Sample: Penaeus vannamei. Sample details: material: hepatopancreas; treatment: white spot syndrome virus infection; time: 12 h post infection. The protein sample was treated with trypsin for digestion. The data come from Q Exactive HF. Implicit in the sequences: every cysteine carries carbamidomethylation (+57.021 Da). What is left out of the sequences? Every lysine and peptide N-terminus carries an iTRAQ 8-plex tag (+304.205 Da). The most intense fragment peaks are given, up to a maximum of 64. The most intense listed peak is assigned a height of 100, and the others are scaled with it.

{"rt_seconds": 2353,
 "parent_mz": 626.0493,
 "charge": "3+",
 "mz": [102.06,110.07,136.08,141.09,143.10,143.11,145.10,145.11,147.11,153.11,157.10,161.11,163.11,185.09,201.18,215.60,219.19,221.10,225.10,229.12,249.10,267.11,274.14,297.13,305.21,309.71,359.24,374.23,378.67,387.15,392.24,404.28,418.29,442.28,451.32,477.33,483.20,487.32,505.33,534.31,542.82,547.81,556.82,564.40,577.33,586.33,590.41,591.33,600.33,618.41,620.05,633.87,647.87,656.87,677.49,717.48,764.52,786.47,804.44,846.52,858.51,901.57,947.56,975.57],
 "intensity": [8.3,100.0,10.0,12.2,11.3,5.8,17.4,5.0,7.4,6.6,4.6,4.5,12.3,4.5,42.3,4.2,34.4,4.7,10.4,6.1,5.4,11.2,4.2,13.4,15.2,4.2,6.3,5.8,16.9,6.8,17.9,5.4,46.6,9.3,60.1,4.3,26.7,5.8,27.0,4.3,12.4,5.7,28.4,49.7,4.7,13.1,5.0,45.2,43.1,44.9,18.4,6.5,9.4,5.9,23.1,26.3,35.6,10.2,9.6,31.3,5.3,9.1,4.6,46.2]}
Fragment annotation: 102.06 = Imm-E | 110.07 = Imm-H | 225.10 = int HS | 229.12 = int VE | 249.10 = int EH-H2O | 267.11 = int EH | 392.24 = b1 | 442.28 = y5-H2O^2 | 451.32 = y1 | 477.33 = a2 | 487.32 = b2-H2O | 505.33 = b2 | 547.81 = b7-H2O^2 | 556.82 = b7^2 | 564.40 = y2 | 590.41 = a3 | 591.33 = b8-H2O^2 | 600.33 = b8^2 | 618.41 = b3 | 620.05 = parent-H2O^3 | 647.87 = b9-H2O^2 | 656.87 = b9^2 | 677.49 = y3 | 717.48 = b4 | 764.52 = y4 | 846.52 = b5 | 901.57 = y5 | 975.57 = b6
Hits:
1) SILVEEHSIIK, probability 99%
Theoretical neutral mass: 1875.1291 Da; Precursor mass error: -1.6 ppm; Bond coverage: 10 of 10; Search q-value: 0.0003; Species: Penaeus vannamei; Observed mass: 1875.126 Da; Stretches of unproven order: none